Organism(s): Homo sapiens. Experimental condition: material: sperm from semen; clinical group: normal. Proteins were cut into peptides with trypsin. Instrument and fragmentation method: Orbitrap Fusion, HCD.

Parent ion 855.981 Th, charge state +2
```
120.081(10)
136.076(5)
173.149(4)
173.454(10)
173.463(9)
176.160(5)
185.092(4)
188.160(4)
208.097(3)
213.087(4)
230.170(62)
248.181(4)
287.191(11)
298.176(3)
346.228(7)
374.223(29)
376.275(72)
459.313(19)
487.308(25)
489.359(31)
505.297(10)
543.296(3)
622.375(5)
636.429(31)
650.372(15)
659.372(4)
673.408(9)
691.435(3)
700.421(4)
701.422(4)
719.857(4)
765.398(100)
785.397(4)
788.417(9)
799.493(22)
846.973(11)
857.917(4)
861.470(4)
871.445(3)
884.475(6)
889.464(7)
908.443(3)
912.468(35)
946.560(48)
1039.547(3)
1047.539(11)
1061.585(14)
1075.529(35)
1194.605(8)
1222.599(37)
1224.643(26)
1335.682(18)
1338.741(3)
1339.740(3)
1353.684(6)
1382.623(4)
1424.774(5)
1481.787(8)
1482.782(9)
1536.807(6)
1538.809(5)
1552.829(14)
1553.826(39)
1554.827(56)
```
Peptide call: [+229.1629]-GSIYDFYFIK[+229.1629] 0.99
Mods: a TMT 6/10/11-plex tag on the N-terminus and a TMT 6/10/11-plex tag on K10
Molecular formula: C79[13C]8H125N13[15N]2O20
Explained intensity: 71%
Protein: Dynein axonemal heavy chain 3 (DNAH3, Q8TD57)
Location: 2008-2017
Organism: Homo sapiens
Neutral mass: 1709.947 Da
Residues whose order the peaks leave open: none
Peak identities:
m/z 120.08: imm. F
m/z 136.08: imm. Y
m/z 230.17: whole tag
m/z 287.19: b1
m/z 346.23: a2
m/z 374.22: b2
m/z 376.28: y1
m/z 459.31: a3
m/z 487.31: b3
m/z 489.36: y2
m/z 622.38: a4
m/z 636.43: y3
m/z 650.37: b4
m/z 765.40: b5
m/z 799.49: y4
m/z 846.97: precursor-H2O++
m/z 884.48: a6
m/z 912.47: b6
m/z 946.56: y5
m/z 1047.54: a7
m/z 1061.59: y6
m/z 1075.53: b7
m/z 1194.61: a8
m/z 1222.60: b8
m/z 1224.64: y7
m/z 1335.68: b9
m/z 1424.77: y9